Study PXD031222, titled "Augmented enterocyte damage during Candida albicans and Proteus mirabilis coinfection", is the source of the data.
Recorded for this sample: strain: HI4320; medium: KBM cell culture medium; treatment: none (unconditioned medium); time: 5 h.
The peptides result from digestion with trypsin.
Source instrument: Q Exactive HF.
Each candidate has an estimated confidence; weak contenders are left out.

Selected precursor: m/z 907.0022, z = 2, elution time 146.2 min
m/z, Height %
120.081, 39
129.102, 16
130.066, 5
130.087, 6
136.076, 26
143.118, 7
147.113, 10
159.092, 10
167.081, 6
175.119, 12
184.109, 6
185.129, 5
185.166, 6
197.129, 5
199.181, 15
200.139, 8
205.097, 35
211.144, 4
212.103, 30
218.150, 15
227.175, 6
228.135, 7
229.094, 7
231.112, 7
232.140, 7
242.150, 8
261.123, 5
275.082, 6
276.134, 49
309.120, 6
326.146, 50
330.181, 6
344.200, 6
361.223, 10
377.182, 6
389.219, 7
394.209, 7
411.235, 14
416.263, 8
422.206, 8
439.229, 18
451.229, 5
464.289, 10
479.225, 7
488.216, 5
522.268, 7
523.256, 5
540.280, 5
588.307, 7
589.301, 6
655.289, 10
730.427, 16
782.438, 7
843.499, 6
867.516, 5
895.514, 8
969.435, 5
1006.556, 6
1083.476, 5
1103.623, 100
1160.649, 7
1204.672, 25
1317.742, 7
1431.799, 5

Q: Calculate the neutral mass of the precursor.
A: 1811.990 Da, calculated as (m/z − 1.00728) × 2.

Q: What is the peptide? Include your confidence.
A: GIPNNLTPYISQVAIGR
How sure: 99%

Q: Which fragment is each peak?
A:
- 1103.623: y10
- 326.146: internal-PNN
- 136.076: Y immonium
- 1204.672: y11
- 439.229: internal-IPNN
- 730.427: y7
- 175.119: y1
- 416.263: y4
- 242.150: internal-AIG
- 143.118: a2
- 232.140: y2
- 1317.742: y12
- 479.225: b5-NH3
- 589.301: internal-PYISQ
- 843.499: y8
- 1006.556: y9
- 540.280: internal-PNNLT
- 1431.799: y13
Likely also present: FGALVELNC(+57.02)ETDFVAK, 2+, precursor 906.95. Ions: y1 147.113, b2 205.097, y2 218.150, b3 276.134, b4 389.219, y4 464.289, y8 969.435, y9 1083.476